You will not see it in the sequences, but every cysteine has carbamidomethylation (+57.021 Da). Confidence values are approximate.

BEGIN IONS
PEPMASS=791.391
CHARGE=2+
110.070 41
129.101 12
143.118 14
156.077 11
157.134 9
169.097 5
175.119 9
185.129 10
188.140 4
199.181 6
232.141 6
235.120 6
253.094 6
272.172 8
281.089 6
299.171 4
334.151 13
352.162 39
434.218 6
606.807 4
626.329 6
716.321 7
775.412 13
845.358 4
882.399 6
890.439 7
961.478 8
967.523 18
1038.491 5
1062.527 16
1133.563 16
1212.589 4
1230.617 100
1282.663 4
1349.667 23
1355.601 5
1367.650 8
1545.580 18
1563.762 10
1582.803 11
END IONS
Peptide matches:
1. VDHPATADVLEAMGR - 99%
Calculated monoisotopic mass: 1580.7617 Da | Cleavages seen: 9 of 14 | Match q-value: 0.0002 | Source protein: Uncharacterized protein (SRIMR7_31620, A0ABY3ZAB8) | Protein's organism: Streptomyces rimosus | Stretches of unproven order: V1-H3, V9-E11, A12-M13
Fragment annotation: 1230.617: y12 | 110.070: H immonium | 352.162: b3 | 1349.667: y13-H2O | 1133.563: y11 | 1062.527: y10 | 775.412: y7 | 334.151: b3-H2O | 175.119: y1 | 961.478: y9 | 890.439: y8 | 235.120: int(HP) | 253.094: int(DH) | 434.218: y4 | 232.141: y2 | 169.097: int(PA) | 606.807: y12-H2O²⁺

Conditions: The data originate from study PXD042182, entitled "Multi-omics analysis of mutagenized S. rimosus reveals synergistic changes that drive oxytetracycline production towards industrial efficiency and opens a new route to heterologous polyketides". Sample origin: Streptomyces rimosus subsp. rimosus. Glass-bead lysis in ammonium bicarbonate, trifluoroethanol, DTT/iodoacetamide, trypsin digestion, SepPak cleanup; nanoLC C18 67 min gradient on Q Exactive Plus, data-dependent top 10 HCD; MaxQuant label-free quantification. The sample was digested using trypsin. Fragment m/z values are singly charged equivalents where a charge could be assigned, and as recorded otherwise.